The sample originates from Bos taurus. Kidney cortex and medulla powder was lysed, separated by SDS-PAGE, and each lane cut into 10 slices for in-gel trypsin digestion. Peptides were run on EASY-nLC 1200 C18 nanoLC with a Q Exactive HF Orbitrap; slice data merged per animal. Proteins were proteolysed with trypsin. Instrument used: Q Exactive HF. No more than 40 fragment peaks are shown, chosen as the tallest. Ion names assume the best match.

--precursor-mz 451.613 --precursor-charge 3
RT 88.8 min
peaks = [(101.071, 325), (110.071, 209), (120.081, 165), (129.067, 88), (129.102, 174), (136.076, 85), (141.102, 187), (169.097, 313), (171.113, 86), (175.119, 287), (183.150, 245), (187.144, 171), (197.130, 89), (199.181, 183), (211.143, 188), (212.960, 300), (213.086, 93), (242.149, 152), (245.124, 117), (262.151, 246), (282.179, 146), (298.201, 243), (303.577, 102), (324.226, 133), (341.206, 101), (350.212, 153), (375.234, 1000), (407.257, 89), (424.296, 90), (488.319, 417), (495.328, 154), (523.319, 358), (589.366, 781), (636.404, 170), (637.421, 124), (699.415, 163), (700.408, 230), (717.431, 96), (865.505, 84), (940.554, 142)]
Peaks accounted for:
ion	m/z
y3	375.23
y5	589.37
y4	488.32
b6	523.32
imm(Q)	101.07
b2	169.10
y1	175.12
y2	262.15
internal PL-CO	183.15
y6-NH3	700.41
internal PL	211.14
a2	141.10
b7	636.40
y6-H2O	699.42
a6	495.33
y6-H2O^2	350.21
internal LQ	242.15
b3	282.18
y9-H2O	940.55
internal PLL	324.23
y2-NH3	245.12
y6	717.43
internal GA	129.07
internal LG	171.11
b9	865.51
Potential peptides:
1. APLLGALQTLLSR: 99%
Calculated monoisotopic mass: 1351.8187 Da
Bonds covered: 9 of 12
Protein: BCL2 like 13 (BCL2L13, A0AAA9SC71)
Protein positions: 117-129
Protein's organism: Bos taurus